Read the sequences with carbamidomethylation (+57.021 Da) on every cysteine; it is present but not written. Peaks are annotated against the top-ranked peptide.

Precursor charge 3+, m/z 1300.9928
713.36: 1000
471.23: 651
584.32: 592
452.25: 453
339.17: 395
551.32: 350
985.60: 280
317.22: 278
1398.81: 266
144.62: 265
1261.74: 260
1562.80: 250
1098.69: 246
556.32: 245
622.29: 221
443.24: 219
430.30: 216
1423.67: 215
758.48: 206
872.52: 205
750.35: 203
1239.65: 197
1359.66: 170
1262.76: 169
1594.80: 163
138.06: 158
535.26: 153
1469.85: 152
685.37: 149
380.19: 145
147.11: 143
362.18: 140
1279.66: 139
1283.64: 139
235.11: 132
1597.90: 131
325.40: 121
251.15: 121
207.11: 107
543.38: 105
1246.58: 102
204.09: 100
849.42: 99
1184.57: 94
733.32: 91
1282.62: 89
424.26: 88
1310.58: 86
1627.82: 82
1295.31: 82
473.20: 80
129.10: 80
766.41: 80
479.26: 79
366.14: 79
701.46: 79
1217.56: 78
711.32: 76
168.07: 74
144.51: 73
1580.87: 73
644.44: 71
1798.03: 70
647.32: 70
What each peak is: 129.10 = y1-H2O, 147.11 = y1, 207.11 = a2, 235.11 = b2, 251.15 = internal HL, 317.22 = y3, 362.18 = internal HLE-H2O, 380.19 = internal HLE, 430.30 = y4, 443.24 = a4, 471.23 = b4, 479.26 = internal VHLE, 543.38 = y5, 556.32 = a5, 584.32 = b5, 644.44 = y6, 685.37 = a6, 701.46 = y7, 711.32 = internal PM[Oxidation]SHEL, 713.36 = b6, 758.48 = y8, 872.52 = y9, 985.60 = y10, 1098.69 = y11, 1239.65 = y23²⁺, 1246.58 = b11-CH4SO, 1261.74 = y12, 1279.66 = prec-CH4SO³⁺, 1295.31 = prec-NH3³⁺, 1310.58 = b11, 1359.66 = b12-CH4SO, 1398.81 = y13, 1423.67 = b12, 1469.85 = y14, 1562.80 = y29-CH4SO²⁺, 1580.87 = y15-NH3, 1594.80 = y29²⁺, 1597.90 = y15, 1798.03 = y17
Ranking:
1) SFVHLEPM[Oxidation]SHELPCGHTQTVQAHYILNGGTLLGLK (confidence 99%)
Modified residues: oxidation on M8
Molecular formula: C173H270N48O51S2
Calculated monoisotopic mass: 3899.9451 Da
Bonds covered: 21 of 34
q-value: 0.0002
Organism: Homo sapiens
Order taken from the database: S1-F2, V3-H4, P7-E11, P13-Q18, T19-V20, G33-L34

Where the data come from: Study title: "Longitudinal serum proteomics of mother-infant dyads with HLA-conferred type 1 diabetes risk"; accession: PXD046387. This one is from Homo sapiens. The sample: material: serum; clinical group: HLA-conferred type 1 diabetes risk. Digested with trypsin. The mass spectrometer used was Q Exactive HF, with HCD as the fragmentation method.